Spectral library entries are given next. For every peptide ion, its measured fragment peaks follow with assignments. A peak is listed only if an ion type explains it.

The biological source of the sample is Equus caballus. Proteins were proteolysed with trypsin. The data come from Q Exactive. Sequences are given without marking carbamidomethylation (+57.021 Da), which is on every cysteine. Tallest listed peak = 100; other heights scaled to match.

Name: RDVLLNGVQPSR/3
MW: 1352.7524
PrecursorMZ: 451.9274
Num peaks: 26
101.072 31 immonium Q
112.088 12 immonium R-NH3
158.093 13 y1-NH3
172.072 11 NG internal
175.120 56 y1
185.093 10 PS internal
226.119 23 QP internal
228.135 13 LN internal
235.130 20 y4-H2O^2
262.152 16 y2
272.136 21 b2
342.180 12 y3-NH3
359.205 100 y3
371.205 24 b3
384.723 11 b7^2
456.295 27 a4
469.254 30 y4-H2O
470.236 33 y4-NH3
484.290 79 b4
487.264 62 y4
569.380 22 a5
597.374 40 b5
643.356 20 y6
740.444 22 a7
757.398 15 y7
768.439 51 b7
Assignment confidence: high

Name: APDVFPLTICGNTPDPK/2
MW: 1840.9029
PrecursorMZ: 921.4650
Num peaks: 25
120.081 16 immonium F
129.103 11 y1-H2O
141.103 22 a2
147.113 15 y1
169.098 18 b2
183.150 7 PL-CO internal
211.145 14 PL internal
213.088 98 PD internal
226.155 13 y2-H2O
244.167 89 y2
284.125 100 b3
312.156 60 PDV internal
312.193 16 PLT internal
355.199 67 a4
383.194 52 b4
433.151 12 CGNT internal
456.247 20 y4
459.225 23 PDVF internal
502.268 48 a5
530.263 7 b5
728.358 7 y7
888.387 17 y8
1001.476 11 y9
1102.525 21 y10
1312.663 68 y12
Assignment confidence: high

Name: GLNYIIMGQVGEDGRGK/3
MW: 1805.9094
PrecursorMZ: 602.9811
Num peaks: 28
101.072 16 immonium Q
129.103 32 y1-H2O
130.087 14 y1-NH3
136.076 47 immonium Y
143.119 100 a2
147.113 24 y1
171.114 38 b2
186.089 18 GQ internal
199.182 21 II-CO internal
217.138 21 IM-CO internal
227.176 15 II internal
245.133 11 IM internal
249.161 21 YI-CO internal
250.120 35 NY-CO internal
277.156 13 YI internal
278.115 26 NY internal
285.157 31 b3
317.129 13 MGQ internal
391.200 24 LNY internal
417.259 23 y4
501.754 11 y10^2
567.275 19 y11^2
623.819 18 y12^2
718.351 47 y7
817.419 24 y8
1002.499 34 y10
1133.542 25 y11
1246.629 15 y12
Assignment confidence: high

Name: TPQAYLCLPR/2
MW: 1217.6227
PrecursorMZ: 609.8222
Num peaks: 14
101.072 66 immonium Q
136.076 100 immonium Y
171.114 43 a2
175.120 23 y1
199.108 28 b2
255.146 31 y2-NH3
272.174 30 y2
297.157 18 PQA internal
545.288 32 y4
658.373 31 y5
821.436 55 y6
892.475 91 y7
1003.504 22 y8-NH3
1020.536 61 y8
Assignment confidence: high

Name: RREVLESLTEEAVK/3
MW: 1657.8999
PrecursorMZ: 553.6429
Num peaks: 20
102.056 27 immonium E
129.103 63 y1-H2O
130.087 53 y1-NH3
147.113 72 y1
197.129 10 LT-H2O internal
215.140 8 LT internal
221.630 7 b3^2
231.098 9 TE internal
246.182 12 y2
317.219 8 y3
392.228 11 b6^2
435.744 10 b7^2
492.287 7 b8^2
533.804 11 b9-H2O^2
542.810 9 b9^2
543.313 10 b9^2 M+1
598.824 8 b10-NH3^2
607.332 58 b10^2
671.853 100 b11^2
707.372 42 b12^2
Assignment confidence: high